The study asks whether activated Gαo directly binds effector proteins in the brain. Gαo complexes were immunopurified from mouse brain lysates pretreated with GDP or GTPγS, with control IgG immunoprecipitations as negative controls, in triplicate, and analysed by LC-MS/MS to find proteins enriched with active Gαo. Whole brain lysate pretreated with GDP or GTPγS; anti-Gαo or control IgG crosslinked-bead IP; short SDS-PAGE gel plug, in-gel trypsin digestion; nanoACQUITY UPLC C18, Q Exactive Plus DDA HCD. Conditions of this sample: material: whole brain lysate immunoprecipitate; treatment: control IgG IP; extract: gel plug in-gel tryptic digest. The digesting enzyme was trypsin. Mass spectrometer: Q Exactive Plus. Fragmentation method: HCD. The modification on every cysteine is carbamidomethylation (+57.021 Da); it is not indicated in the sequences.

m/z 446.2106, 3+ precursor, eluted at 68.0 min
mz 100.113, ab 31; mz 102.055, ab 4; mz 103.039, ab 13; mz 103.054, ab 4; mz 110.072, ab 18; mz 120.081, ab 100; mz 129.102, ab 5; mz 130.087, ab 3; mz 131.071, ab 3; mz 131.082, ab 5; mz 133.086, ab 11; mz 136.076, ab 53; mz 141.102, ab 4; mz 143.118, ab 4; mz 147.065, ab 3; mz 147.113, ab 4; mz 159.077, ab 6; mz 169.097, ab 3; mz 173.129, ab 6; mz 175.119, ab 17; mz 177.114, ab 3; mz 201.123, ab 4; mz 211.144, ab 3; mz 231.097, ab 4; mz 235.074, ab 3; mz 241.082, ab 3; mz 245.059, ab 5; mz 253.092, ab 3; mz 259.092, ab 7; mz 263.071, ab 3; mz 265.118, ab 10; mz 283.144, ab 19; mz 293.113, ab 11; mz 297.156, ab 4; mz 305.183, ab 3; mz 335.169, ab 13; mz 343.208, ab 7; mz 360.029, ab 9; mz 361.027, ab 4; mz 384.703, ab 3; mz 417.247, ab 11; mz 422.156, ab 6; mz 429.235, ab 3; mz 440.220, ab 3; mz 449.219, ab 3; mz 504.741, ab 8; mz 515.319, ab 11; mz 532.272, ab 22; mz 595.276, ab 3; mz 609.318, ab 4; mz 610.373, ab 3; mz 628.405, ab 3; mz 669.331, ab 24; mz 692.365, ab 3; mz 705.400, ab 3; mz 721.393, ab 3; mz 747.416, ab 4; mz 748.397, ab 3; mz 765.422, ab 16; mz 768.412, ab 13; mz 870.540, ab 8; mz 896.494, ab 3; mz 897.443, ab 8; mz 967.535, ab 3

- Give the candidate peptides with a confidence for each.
  FYEEVHDLER
Estimated confidence: 99%

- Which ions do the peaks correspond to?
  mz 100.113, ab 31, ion none; mz 102.055, ab 4, ion immonium E; mz 103.039, ab 13, ion none; mz 103.054, ab 4, ion none; mz 110.072, ab 18, ion immonium H; mz 120.081, ab 100, ion immonium F; mz 129.102, ab 5, ion none; mz 130.087, ab 3, ion none; mz 131.071, ab 3, ion none; mz 131.082, ab 5, ion none; mz 133.086, ab 11, ion none; mz 136.076, ab 53, ion immonium Y; mz 141.102, ab 4, ion none; mz 143.118, ab 4, ion none; mz 147.065, ab 3, ion none; mz 147.113, ab 4, ion none; mz 159.077, ab 6, ion none; mz 169.097, ab 3, ion none; mz 173.129, ab 6, ion none; mz 175.119, ab 17, ion y1; mz 177.114, ab 3, ion none; mz 201.123, ab 4, ion none; mz 211.144, ab 3, ion none; mz 231.097, ab 4, ion internal EE-CO; mz 235.074, ab 3, ion none; mz 241.082, ab 3, ion internal EE-H2O; mz 245.059, ab 5, ion none; mz 253.092, ab 3, ion internal HD; mz 259.092, ab 7, ion internal EE; mz 263.071, ab 3, ion none; mz 265.118, ab 10, ion internal YE-CO; mz 283.144, ab 19, ion a2; mz 293.113, ab 11, ion internal YE; mz 297.156, ab 4, ion none; mz 305.183, ab 3, ion none; mz 335.169, ab 13, ion y5²⁺; mz 343.208, ab 7, ion none; mz 360.029, ab 9, ion none; mz 361.027, ab 4, ion none; mz 384.703, ab 3, ion y6²⁺; mz 417.247, ab 11, ion y3; mz 422.156, ab 6, ion internal YEE; mz 429.235, ab 3, ion none; mz 440.220, ab 3, ion y7-H2O²⁺; mz 449.219, ab 3, ion y7²⁺; mz 504.741, ab 8, ion y8-H2O²⁺; mz 515.319, ab 11, ion none; mz 532.272, ab 22, ion y4; mz 595.276, ab 3, ion y9²⁺; mz 609.318, ab 4, ion none; mz 610.373, ab 3, ion none; mz 628.405, ab 3, ion none; mz 669.331, ab 24, ion y5; mz 692.365, ab 3, ion none; mz 705.400, ab 3, ion none; mz 721.393, ab 3, ion none; mz 747.416, ab 4, ion none; mz 748.397, ab 3, ion none; mz 765.422, ab 16, ion none; mz 768.412, ab 13, ion none; mz 870.540, ab 8, ion none; mz 896.494, ab 3, ion none; mz 897.443, ab 8, ion y7; mz 967.535, ab 3, ion none

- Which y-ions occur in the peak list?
  y1, y3, y4, y5, y6, y7 and y9.

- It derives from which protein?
  Nucleosome assembly protein 1-like 4 (Nap1l4, Q78ZA7), residues 84 to 93; number of other genes with the same peptide: 1.

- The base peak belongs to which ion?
  At m/z 120.081: immonium F, corresponding to the immonium ion of phenylalanine.

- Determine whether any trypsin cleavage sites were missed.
  Missed sites: 0.